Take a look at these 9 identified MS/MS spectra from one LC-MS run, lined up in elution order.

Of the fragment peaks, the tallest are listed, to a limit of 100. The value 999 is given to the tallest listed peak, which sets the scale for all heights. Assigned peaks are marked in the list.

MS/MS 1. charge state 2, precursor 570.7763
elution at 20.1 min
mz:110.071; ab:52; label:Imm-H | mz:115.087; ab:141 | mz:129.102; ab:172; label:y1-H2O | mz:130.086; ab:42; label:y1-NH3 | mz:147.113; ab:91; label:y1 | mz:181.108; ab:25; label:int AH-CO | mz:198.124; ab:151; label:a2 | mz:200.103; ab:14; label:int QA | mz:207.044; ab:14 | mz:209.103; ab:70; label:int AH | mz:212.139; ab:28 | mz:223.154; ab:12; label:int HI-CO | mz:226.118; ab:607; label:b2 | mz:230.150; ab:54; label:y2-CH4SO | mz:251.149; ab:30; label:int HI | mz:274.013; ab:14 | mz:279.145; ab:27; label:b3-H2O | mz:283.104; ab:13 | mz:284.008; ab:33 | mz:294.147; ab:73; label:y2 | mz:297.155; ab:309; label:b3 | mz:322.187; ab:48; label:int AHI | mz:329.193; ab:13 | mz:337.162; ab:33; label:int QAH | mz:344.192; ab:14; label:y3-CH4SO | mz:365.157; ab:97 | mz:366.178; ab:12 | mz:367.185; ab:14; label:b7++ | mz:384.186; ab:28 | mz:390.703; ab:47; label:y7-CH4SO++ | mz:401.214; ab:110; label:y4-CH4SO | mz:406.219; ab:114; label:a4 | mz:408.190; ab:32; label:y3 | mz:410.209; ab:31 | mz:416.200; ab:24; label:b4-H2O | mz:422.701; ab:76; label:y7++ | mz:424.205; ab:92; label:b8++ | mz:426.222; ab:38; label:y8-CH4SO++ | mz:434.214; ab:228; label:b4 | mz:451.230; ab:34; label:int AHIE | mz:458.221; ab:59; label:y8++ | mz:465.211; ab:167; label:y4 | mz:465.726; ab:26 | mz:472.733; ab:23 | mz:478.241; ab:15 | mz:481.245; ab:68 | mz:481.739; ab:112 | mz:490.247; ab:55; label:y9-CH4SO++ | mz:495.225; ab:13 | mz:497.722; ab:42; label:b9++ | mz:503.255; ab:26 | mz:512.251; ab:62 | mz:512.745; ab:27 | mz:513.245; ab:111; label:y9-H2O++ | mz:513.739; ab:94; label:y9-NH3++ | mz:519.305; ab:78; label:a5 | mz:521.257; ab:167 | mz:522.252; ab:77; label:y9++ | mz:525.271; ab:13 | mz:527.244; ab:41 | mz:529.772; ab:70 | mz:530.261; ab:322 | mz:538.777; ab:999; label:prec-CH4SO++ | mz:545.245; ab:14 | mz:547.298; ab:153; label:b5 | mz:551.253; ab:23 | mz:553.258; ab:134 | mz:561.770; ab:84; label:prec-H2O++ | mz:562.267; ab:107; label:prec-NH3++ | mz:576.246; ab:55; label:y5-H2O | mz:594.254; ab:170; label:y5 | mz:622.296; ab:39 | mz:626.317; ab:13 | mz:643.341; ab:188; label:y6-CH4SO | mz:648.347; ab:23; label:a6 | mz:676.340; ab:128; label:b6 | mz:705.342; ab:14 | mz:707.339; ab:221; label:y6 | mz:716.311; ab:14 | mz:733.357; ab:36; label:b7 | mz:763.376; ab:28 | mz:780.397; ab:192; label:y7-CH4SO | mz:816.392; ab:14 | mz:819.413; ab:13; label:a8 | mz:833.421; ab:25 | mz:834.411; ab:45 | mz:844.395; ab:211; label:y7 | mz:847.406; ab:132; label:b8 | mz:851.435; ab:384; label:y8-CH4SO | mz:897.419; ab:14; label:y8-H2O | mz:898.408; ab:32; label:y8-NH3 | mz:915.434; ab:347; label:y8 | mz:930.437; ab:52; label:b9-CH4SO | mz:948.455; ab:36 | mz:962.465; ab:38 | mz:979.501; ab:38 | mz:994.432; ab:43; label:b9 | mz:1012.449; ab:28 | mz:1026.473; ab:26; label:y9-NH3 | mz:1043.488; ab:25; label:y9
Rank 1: PQAHIEGNM(+15.99)K
Confidence: confident, 99%
Modified residues: oxidation on M9
Bonds covered: 9 of 9

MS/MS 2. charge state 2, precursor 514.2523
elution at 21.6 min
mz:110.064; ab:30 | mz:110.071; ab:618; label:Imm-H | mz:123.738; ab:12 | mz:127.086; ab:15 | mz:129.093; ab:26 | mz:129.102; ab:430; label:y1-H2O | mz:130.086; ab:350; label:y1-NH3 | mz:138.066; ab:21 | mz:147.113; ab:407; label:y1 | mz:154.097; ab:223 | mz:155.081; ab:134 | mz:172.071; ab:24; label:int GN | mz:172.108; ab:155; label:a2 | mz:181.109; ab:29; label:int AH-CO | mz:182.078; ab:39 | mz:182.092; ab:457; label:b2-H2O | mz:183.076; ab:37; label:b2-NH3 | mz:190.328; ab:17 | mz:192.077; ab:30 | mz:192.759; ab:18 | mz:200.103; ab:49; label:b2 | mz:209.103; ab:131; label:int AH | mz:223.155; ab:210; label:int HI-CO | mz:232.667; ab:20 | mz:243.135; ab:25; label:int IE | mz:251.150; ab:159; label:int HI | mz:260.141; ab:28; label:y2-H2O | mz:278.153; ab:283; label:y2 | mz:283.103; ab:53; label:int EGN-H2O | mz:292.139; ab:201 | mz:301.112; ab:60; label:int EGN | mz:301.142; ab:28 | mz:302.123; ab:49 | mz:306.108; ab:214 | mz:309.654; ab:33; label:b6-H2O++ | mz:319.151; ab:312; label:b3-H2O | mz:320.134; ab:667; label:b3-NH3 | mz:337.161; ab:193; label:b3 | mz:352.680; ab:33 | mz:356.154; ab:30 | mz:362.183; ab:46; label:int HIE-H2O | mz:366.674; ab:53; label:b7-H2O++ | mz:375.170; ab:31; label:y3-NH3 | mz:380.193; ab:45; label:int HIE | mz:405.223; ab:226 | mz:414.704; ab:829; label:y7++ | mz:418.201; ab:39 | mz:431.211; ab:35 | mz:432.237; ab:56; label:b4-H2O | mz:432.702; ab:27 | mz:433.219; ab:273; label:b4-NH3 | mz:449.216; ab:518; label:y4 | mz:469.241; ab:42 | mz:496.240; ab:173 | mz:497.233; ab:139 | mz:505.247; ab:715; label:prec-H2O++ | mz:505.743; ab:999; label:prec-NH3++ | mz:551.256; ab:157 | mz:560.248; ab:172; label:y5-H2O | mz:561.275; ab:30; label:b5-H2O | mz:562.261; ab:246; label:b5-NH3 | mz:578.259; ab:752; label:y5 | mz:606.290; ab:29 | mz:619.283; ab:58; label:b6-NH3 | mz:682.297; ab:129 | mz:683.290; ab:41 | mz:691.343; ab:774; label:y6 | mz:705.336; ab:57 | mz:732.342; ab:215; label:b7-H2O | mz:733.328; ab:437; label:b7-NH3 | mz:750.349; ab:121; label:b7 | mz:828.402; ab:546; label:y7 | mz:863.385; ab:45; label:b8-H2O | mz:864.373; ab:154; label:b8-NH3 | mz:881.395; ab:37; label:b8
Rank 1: QAHIEGNMK
Confidence: confident, 99%
Modified residues: none
Bonds covered: 6 of 8

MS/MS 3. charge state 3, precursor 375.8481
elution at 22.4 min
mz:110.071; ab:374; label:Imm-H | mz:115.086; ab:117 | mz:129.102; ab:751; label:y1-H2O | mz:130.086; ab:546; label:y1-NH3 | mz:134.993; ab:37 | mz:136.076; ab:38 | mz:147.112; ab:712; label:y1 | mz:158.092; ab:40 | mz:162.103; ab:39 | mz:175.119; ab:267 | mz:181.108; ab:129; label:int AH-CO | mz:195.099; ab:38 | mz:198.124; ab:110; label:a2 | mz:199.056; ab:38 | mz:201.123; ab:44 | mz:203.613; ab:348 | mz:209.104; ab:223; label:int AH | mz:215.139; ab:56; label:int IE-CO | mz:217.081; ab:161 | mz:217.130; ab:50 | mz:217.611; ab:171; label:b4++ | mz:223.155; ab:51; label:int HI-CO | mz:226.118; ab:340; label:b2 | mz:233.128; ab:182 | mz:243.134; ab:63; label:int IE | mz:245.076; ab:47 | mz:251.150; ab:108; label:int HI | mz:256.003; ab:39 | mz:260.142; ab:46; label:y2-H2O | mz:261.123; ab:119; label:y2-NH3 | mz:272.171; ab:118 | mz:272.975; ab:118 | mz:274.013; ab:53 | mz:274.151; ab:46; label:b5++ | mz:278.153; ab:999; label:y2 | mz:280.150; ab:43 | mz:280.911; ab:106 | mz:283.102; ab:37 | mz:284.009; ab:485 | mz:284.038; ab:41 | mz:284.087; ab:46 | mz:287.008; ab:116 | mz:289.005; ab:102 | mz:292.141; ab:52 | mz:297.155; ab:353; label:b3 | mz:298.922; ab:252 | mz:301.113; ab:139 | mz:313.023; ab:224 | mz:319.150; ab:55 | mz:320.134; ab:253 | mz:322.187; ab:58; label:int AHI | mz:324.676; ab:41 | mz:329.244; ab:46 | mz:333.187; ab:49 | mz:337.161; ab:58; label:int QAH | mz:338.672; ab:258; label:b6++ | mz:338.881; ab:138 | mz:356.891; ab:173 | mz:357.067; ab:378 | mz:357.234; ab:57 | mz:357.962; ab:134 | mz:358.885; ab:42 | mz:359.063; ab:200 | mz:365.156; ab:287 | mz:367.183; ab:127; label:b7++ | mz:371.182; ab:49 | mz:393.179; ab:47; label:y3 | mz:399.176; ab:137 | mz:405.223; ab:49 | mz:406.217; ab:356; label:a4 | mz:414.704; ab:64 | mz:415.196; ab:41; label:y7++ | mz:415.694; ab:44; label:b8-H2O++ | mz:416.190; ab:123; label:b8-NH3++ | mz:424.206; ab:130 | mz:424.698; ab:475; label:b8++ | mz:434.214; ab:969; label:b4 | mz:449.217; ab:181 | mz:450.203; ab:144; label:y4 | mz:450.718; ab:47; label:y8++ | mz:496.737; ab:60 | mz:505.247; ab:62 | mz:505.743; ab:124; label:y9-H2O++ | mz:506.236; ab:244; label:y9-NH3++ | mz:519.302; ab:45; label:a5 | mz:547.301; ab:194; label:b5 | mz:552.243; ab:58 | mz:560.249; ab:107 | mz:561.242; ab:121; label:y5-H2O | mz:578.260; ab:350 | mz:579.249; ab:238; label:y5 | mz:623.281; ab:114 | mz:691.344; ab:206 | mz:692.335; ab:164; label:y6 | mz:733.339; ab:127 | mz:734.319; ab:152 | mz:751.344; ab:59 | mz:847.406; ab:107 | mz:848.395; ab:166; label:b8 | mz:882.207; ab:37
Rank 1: PQAHIEGN(+0.98)MK
Confidence: fairly confident, 90%
Modified residues: deamidation on N8
Bonds covered: 8 of 9

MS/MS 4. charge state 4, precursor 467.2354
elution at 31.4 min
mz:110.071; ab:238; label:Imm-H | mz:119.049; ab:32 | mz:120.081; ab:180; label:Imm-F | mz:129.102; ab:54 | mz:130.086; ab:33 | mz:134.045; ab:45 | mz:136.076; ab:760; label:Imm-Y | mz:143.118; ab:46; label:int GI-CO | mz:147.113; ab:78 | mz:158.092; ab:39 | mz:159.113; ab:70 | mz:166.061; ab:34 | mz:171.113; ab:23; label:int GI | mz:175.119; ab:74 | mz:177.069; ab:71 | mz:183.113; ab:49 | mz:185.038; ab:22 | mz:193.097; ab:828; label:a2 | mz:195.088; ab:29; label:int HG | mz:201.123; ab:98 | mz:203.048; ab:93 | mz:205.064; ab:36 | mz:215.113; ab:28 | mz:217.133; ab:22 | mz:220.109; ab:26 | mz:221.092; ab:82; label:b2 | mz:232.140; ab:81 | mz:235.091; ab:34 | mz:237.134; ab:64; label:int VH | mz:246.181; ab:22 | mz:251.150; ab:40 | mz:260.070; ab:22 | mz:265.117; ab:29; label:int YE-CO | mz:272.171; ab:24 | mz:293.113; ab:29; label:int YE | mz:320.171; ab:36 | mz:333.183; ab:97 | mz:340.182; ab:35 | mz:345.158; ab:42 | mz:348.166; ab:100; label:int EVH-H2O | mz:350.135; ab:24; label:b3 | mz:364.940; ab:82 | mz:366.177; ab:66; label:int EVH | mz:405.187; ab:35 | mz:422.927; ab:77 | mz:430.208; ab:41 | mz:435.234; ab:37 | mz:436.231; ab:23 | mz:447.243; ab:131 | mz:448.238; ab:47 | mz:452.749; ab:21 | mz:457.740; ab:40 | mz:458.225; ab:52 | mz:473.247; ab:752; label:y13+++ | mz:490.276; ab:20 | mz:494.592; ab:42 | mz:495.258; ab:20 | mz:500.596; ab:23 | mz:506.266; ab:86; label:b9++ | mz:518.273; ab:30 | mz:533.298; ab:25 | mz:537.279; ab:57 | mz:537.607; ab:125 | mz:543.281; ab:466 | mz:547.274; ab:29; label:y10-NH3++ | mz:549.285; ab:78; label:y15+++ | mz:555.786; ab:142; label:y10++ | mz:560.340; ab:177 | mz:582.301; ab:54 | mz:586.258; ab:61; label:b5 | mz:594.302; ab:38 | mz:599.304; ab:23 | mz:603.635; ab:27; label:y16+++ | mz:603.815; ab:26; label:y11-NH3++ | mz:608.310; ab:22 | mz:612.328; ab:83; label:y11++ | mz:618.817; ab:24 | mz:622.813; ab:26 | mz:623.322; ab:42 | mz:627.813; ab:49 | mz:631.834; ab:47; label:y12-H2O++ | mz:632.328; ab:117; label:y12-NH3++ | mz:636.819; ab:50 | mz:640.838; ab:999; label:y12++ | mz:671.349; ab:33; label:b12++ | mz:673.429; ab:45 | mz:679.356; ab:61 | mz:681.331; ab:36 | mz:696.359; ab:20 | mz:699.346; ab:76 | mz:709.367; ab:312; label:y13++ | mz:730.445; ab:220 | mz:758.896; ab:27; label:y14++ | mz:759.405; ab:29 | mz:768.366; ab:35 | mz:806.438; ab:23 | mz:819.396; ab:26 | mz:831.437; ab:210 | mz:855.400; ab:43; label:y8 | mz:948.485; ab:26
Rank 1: GYEVHGIVRRSSSFNTG
Confidence: confident, 99%
Modified residues: none
Bonds covered: 9 of 16

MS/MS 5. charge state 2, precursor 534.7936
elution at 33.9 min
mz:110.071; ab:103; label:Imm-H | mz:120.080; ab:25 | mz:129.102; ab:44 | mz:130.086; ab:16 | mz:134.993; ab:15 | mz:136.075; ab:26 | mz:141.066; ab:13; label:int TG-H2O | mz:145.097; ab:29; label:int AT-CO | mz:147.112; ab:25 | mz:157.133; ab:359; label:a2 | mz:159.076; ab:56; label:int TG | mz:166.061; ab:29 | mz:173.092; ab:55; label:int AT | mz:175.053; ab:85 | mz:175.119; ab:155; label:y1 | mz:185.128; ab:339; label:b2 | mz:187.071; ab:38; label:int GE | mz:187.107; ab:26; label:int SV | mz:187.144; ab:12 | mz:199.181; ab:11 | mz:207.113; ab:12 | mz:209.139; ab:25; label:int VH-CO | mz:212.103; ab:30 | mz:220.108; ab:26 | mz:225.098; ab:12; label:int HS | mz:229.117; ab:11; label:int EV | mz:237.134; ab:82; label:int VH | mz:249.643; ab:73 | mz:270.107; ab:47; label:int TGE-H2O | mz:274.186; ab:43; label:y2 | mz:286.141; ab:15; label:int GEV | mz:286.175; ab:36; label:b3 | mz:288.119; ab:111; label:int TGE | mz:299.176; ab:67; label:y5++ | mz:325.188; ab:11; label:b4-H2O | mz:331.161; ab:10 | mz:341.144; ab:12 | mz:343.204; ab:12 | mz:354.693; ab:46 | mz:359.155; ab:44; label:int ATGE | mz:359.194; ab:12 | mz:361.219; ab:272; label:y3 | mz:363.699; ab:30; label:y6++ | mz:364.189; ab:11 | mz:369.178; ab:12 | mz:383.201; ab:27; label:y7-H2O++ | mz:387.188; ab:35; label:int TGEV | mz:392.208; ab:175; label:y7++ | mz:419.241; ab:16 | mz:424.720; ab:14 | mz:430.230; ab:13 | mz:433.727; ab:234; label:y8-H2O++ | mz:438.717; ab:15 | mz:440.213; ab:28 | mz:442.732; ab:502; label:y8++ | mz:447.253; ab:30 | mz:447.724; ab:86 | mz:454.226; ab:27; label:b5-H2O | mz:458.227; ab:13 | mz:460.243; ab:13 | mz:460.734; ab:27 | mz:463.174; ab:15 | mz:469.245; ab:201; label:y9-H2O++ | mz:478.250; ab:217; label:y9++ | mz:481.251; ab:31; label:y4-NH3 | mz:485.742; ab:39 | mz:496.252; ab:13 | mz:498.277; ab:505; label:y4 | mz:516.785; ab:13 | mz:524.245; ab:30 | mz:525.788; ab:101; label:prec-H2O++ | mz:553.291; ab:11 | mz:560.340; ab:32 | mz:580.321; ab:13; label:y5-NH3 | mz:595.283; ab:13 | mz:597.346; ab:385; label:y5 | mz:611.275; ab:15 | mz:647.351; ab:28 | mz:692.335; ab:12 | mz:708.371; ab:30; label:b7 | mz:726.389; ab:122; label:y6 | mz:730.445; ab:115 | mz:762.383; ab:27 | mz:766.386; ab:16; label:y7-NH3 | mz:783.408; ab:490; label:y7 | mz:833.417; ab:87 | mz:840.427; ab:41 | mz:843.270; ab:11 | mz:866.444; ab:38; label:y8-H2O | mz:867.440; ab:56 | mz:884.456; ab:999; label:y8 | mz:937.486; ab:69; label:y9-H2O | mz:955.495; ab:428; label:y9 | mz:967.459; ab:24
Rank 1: IATGEVHSVR
Confidence: confident, 99%
Modified residues: none
Bonds covered: 9 of 9

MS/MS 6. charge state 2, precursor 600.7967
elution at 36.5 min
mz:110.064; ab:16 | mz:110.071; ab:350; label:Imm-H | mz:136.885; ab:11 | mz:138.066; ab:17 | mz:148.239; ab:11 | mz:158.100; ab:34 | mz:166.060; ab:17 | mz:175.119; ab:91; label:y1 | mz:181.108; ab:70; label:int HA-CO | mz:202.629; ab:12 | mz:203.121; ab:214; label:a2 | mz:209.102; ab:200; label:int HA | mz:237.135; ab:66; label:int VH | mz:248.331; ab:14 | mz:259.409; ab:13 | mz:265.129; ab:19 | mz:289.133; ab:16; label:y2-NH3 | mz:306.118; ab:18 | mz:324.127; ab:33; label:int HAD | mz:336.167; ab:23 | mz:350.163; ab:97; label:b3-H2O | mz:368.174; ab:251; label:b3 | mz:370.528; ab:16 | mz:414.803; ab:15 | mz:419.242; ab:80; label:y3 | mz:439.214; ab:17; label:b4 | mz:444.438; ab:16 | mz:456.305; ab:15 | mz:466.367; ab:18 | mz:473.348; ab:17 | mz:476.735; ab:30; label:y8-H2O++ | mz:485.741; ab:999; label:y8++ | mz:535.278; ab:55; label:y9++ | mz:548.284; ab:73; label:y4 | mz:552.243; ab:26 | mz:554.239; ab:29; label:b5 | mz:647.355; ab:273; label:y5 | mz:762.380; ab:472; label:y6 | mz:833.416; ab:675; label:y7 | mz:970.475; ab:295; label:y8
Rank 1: MVHADVELMR
Confidence: confident, 99%
Modified residues: none
Bonds covered: 8 of 9

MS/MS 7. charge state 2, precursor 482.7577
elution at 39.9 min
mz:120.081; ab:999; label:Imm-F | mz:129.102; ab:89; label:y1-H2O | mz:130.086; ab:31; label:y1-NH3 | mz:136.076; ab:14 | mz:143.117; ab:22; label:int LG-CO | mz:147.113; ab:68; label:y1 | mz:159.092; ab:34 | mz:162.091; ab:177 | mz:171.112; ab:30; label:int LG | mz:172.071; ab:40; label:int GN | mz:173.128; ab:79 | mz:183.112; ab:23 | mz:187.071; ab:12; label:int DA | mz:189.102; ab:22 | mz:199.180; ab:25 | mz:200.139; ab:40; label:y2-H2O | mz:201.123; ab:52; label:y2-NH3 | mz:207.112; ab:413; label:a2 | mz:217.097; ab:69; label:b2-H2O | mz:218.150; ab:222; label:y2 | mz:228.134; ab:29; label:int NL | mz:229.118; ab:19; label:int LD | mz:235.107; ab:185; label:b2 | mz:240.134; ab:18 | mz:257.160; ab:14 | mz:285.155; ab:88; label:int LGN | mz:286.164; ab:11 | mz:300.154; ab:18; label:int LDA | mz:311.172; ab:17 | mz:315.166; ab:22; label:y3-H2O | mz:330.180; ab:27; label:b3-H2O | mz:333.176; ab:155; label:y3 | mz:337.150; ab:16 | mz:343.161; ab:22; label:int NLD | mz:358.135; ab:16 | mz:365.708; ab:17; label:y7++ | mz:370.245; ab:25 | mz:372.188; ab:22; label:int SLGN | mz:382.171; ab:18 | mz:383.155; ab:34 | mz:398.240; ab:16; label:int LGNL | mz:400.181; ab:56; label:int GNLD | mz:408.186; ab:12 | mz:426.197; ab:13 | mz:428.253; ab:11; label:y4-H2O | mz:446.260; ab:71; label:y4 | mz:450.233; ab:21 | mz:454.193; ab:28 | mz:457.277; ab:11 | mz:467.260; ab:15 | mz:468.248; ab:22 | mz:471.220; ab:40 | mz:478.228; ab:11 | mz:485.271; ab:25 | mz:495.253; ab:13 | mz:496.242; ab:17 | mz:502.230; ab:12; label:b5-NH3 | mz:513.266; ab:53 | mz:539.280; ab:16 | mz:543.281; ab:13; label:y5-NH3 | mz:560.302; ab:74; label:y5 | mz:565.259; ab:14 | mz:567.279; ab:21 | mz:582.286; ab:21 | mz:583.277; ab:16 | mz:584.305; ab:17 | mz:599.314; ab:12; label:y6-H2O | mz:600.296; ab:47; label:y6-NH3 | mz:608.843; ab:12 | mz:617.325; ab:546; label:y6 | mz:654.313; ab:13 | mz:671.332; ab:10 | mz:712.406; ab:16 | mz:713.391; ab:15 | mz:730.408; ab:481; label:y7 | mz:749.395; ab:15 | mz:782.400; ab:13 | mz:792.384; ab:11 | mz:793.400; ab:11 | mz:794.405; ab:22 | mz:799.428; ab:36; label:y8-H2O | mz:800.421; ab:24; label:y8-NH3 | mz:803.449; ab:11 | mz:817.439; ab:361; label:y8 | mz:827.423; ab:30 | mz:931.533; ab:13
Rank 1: FSLGNLDAK
Confidence: confident, 99%
Modified residues: none
Bonds covered: 8 of 8

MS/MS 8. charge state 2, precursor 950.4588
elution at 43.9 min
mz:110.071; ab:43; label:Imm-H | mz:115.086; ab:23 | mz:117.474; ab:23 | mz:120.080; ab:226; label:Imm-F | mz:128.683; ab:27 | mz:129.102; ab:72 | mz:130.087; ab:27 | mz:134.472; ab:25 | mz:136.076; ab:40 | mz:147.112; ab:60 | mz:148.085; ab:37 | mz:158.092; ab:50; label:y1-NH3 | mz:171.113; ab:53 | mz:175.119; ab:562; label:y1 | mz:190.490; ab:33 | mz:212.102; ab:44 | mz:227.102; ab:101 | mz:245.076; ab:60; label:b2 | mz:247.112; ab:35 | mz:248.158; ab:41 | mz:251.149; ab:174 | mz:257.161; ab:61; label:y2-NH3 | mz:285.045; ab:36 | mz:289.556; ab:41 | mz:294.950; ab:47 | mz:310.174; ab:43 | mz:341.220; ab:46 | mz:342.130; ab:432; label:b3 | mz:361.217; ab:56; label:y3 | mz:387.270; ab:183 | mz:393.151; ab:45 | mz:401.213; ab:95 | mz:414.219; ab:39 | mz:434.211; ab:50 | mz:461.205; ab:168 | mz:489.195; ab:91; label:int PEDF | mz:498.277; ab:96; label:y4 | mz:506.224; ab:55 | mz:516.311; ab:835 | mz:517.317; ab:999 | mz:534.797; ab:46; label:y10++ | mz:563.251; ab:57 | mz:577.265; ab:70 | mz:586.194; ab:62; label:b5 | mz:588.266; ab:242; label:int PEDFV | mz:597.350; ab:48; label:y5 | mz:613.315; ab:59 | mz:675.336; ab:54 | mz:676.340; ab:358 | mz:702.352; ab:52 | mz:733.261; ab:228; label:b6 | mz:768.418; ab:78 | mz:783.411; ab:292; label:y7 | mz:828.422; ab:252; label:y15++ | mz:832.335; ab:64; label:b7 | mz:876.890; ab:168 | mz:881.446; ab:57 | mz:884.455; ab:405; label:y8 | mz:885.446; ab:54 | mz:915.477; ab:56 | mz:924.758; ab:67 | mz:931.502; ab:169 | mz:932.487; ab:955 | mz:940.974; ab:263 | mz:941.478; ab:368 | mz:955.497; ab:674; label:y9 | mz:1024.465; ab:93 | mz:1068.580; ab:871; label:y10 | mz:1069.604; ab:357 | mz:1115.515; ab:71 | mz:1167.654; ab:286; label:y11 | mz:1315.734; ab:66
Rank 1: DEPEDFVIATGEVHSVR
Confidence: confident, 99%
Modified residues: none
Bonds covered: 12 of 16

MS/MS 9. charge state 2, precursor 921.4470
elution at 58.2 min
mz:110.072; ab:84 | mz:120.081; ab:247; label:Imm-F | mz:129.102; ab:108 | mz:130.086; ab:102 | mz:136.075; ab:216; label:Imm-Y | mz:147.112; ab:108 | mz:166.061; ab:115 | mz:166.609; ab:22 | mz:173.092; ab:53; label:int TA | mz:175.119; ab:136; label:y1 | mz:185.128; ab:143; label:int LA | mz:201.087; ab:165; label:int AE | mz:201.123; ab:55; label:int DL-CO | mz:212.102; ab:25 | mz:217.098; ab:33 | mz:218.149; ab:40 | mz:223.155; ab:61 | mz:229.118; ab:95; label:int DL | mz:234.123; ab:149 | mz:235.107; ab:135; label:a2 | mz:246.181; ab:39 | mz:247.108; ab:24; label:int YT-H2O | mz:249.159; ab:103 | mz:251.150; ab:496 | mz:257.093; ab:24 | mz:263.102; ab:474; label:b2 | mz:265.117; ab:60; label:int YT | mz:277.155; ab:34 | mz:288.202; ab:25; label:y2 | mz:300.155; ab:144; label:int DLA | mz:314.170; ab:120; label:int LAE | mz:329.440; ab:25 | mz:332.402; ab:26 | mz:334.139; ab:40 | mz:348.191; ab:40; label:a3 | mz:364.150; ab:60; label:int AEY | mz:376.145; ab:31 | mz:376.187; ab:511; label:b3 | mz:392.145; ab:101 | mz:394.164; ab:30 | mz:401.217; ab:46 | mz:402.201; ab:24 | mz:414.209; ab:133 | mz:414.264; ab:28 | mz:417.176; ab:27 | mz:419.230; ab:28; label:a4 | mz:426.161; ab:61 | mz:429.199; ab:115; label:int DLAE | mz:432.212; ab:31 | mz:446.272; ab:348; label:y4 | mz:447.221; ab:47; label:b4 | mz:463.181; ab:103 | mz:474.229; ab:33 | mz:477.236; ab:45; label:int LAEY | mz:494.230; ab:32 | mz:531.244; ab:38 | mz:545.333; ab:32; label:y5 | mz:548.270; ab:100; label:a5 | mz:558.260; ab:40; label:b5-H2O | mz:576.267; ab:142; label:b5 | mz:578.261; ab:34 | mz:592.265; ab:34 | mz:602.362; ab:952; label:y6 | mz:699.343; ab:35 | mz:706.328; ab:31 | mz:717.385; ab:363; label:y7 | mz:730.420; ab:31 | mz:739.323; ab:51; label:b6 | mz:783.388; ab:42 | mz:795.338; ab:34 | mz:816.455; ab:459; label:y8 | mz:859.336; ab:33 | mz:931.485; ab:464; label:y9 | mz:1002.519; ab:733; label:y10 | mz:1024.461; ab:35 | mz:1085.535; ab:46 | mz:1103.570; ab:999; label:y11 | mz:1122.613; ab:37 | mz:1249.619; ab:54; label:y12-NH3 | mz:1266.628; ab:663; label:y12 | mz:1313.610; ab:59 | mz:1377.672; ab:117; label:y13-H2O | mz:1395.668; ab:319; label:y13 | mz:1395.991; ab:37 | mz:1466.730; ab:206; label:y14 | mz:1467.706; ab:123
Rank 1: FDLAEYTADVDGVGTLR
Confidence: confident, 99%
Modified residues: none
Bonds covered: 14 of 16

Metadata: Taxon: Homo sapiens. Spectra were acquired by HCD fragmentation.